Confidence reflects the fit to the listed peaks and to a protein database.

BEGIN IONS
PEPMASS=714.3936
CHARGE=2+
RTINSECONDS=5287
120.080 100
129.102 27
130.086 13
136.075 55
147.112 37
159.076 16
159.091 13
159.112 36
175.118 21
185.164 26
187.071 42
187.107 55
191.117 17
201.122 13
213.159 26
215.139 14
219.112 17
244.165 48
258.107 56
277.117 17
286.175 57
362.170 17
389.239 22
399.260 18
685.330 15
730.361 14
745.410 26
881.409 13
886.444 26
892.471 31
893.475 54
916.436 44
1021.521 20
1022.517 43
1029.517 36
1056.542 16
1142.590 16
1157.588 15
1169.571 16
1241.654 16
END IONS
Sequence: SVVLLWEDEIPK [very high]
Mods: none | Monoisotopic mass: 1426.7708 Da | Precursor error: +1.3 ppm | Share of listed intensity explained: 36% | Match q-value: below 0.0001 | Precursor neutral mass: 1426.773 Da
Matched peaks: 129.10 -> y1-18 | 130.09 -> y1-17 | 147.11 -> y1 | 159.09 -> imm W | 159.11 -> a2 | 187.11 -> b2 | 244.17 -> y2 | 286.18 -> b3 | 399.26 -> b4 | 730.36 -> y6 | 916.44 -> y7 | 1029.52 -> y8 | 1142.59 -> y9

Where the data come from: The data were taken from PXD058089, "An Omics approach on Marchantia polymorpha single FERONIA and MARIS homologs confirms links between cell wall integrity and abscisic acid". This sample is of Marchantia polymorpha origin. The proteins had been digested by trypsin. These are HCD spectra acquired on Q Exactive Plus.